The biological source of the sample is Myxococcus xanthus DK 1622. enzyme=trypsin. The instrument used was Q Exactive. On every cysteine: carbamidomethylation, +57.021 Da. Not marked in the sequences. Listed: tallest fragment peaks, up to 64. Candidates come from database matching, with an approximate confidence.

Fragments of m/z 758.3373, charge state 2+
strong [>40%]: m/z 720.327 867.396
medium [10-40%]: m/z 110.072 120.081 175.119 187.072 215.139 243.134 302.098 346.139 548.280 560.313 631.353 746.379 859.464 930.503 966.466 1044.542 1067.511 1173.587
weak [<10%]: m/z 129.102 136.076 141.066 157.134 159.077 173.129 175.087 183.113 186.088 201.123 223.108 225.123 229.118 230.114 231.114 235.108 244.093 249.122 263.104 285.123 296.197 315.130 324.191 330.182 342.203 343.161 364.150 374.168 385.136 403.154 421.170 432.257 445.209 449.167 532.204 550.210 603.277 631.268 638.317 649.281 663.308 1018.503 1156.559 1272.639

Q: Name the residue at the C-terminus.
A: R, that is, arginine.

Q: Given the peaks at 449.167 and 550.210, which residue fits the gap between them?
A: Spacing 101.043 -> threonine (T), residue mass 101.048.

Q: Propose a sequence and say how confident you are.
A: GEDFTVFGDGSQTR - 0.99

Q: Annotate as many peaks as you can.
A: 175.119 (y1+), 548.280 (y5+), 663.308 (y6+), 720.327 (y7+), 867.396 (y8+), 966.466 (y9+), 1067.511 (y10+), 187.072 (b2+), 302.098 (b3+), 449.167 (b4+), 550.210 (b5+), 649.281 (b6+), 532.204 (b5-H2O+), 631.268 (b6-H2O+), 159.077 (a2+), 421.170 (a4+), 173.129 (int(TV-CO)), 183.113 (int(TV-H2O)), 201.123 (int(TV)), 230.114 (int(QT)), 231.114 (int(FT-H2O)), 235.108 (int(DF-CO)), 249.122 (int(FT)), 263.104 (int(DF)), 346.139 (int(DFT-H2O)), 364.150 (int(DFT)), 374.168 (int(GSQT)), 120.081 (Imm-F)

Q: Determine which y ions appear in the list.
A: y1, y5, y6, y7, y8, y9 and y10.

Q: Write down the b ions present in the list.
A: b2, b3, b4, b5 and b6.